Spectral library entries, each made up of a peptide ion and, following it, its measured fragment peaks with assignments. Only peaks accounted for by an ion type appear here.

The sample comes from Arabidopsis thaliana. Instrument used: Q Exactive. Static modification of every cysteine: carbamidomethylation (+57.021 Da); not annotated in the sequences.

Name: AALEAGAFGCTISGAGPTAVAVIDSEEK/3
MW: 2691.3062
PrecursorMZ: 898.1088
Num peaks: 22
256.163 17 b3
314.169 11 ALE internal
385.205 13 b4
456.242 13 b5
492.225 22 y4
513.266 9 b6
566.290 8 b7-H2O
584.301 17 b7
607.252 28 y5
720.337 42 y6
731.365 12 b8
819.406 43 y7
890.451 100 y8
892.440 14 p-NH3 3+
989.512 52 y9
1031.467 12 b11-H2O
1060.538 23 y10
1161.592 15 y11
1258.642 42 y12
1315.668 43 y13
1443.738 10 y15
1530.744 22 y16
Confidence: 99%